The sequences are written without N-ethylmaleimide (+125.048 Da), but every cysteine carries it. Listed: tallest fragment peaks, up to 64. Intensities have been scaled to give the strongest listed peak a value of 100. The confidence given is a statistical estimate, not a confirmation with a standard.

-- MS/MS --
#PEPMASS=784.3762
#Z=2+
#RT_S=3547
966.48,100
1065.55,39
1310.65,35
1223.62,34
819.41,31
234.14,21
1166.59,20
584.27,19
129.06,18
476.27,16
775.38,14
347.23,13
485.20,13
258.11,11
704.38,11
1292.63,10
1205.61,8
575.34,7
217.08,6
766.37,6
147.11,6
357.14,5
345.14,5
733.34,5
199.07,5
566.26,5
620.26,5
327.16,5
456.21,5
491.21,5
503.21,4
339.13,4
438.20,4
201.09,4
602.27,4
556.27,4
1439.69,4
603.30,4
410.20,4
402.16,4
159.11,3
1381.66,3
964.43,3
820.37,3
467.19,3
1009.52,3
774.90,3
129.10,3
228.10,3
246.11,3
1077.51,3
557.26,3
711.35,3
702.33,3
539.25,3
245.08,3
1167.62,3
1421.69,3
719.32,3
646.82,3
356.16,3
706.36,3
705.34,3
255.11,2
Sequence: GAESGTVFDEVEISK (firm, 99%)
PTMs: none
Precursor mass error: -2.2 ppm
Bonds covered: 13 of 14
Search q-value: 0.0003
Species: Rhodotorula toruloides
Neutral mass: 1566.738 Da
Matched peaks: 129.06 -> b2, 129.10 -> y1-18, 147.11 -> y1, 199.07 -> ES-18 internal, 201.09 -> AE internal, 217.08 -> ES internal, 228.10 -> SGT-18 internal, 234.14 -> y2, 245.08 -> DE internal, 246.11 -> SGT internal, 258.11 -> b3, 345.14 -> b4, 347.23 -> y3, 402.16 -> b5, 410.20 -> y7^2, 476.27 -> y4, 485.20 -> b6-18, 491.21 -> VFDE internal, 503.21 -> b6, 575.34 -> y5, 584.27 -> b7-18, 602.27 -> b7, 603.30 -> y11-18^2, 646.82 -> y12-18^2, 704.38 -> y6, 711.35 -> y13-18^2, 775.38 -> parent-18^2, 819.41 -> y7, 966.48 -> y8, 1065.55 -> y9, 1166.59 -> y10, 1205.61 -> y11-18, 1223.62 -> y11, 1292.63 -> y12-18, 1310.65 -> y12, 1421.69 -> y13-18, 1439.69 -> y13

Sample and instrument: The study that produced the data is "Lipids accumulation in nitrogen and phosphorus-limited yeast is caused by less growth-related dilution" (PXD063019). Organisms in this study: Yarrowia lipolytica and Rhodotorula toruloides. Sample conditions: strain: IFO0880; material: cells; method: label-free data-dependent acquisition, Orbitrap Fusion Lumos. Digested with trypsin. Fragmentation was done with HCD.